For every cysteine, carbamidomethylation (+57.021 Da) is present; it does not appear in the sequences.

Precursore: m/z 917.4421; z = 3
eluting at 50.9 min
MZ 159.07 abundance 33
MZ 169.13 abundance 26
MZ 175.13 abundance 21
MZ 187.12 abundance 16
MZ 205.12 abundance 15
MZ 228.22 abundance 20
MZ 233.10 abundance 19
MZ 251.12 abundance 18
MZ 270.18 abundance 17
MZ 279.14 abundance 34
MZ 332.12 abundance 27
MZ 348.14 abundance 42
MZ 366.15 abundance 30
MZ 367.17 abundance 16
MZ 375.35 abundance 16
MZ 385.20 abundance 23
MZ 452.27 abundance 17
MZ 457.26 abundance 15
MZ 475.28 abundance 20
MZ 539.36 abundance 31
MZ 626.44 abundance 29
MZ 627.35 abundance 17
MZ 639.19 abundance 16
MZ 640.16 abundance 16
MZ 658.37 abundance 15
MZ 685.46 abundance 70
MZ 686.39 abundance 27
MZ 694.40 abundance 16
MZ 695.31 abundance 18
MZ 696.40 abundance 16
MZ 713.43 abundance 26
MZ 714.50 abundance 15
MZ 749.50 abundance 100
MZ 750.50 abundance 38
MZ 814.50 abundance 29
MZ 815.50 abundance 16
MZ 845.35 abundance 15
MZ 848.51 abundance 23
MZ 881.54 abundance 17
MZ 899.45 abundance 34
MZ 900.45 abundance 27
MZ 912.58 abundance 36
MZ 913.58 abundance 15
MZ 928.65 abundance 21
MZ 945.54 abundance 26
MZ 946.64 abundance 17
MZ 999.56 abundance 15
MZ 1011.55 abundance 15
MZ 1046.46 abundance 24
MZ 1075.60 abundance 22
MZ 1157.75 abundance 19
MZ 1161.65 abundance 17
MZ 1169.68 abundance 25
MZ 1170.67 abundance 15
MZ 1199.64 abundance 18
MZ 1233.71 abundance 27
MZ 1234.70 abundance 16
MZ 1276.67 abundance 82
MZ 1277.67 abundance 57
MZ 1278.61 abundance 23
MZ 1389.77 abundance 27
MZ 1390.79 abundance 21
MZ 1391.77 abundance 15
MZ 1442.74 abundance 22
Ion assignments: 452.27 y4+ | 539.36 y5+ | 270.18 y5++ | 749.50 y7+ | 375.35 y7++ | 912.58 y8+ | 1075.60 y9+ | 1233.71 y11+ | 385.20 b3+ | 626.44 b5+ | 713.43 b6+ | 814.50 b7+ | 945.54 b8+ | 1046.46 b9+ | 1161.65 b10+ | 1276.67 b11+ | 1389.77 b12+ | 1169.68 b21-H2O++ | 228.22 a2+ | 685.46 a6+ | 695.31 b12++ or b6-H2O+ | 714.50 b6+ iso1 | 750.50 y7+ iso1 | 815.50 b7+ iso1 | 913.58 y8+ iso1 | 946.64 b8+ iso1 | 1234.70 y11+ iso1 | 1277.67 b11+ iso1 | 1390.79 b12+ iso1
Peptide call: VREQLSTMTDDLQGTYYPLSGM[Oxidation]TK, 0.99
PTMs: oxidation on M22
Calculated mass: 2749.2939 Da
Share of listed intensity explained: 54%
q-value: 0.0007
Measured neutral mass: 2749.304 Da

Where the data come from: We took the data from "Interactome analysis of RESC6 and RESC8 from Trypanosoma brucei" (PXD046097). Derived from Trypanosoma brucei. Sample conditions: strain: procyclic form 29-13; material: mitochondrial extract; extract: streptavidin pulldown of biotinylated proteins; genotype: parental (no TurboID). The peptides result from digestion with trypsin. Mass spectrometer: Orbitrap Fusion Lumos. Fragmentation method: HCD. Fragments were measured at unit resolution, so match them within 0.5 m/z.